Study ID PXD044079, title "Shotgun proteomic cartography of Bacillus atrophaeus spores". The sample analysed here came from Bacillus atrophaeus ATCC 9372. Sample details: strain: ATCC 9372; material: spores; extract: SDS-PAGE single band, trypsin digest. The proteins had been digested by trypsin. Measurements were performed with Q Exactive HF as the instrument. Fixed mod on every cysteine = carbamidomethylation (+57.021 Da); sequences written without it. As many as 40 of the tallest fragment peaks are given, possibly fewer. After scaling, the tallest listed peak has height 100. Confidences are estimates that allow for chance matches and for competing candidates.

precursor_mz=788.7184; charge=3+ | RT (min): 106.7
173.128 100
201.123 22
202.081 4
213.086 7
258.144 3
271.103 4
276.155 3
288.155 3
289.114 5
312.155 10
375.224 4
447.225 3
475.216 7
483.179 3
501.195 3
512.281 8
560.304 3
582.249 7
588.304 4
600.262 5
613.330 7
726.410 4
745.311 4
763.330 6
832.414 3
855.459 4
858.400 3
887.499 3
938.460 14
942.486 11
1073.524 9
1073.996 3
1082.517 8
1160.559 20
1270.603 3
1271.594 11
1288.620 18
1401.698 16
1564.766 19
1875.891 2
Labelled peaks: 276.155 -> y2 +EK, 375.224 -> y3 +V, 512.281 -> y4 +H, 613.330 -> y5 +T, 726.410 -> y6 +L, 855.459 -> y7 +E, 942.486 -> y8 +S, 1073.524 -> y9 +M, 1160.559 -> y10 +S, 1288.620 -> y11 +Q, 1401.698 -> y12 +I, 1564.766 -> y13 +Y, 832.414 -> y14++ +V, 1875.891 -> y16 +PD, 938.460 -> y16++, 1082.517 -> y20++, 201.123 -> b2 +SI, 288.155 -> b3 +S, 258.144 -> y2-H2O, 1270.603 -> y11-H2O, 1271.594 -> y11-NH3, 1073.996 -> y20-NH3++, 173.128 -> a2, 202.081 -> internal-SGG, 213.086 -> internal-PD, 289.114 -> internal-SGGS, 312.155 -> internal-PDV, 475.216 -> internal-PDVY, 588.304 -> internal-PDVYI
Peptide: SISGGSPDVYIQSMSELTHVEK
Assignment confidence: 99%
Runners-up: n/a
Modified residues: none; Calculated monoisotopic mass: 2363.1315 Da; Matched intensity: 88%; Observed mass: 2363.133 Da; Order not shown by the fragments: S1-I2, G4-S6, P7-D8, E21-K22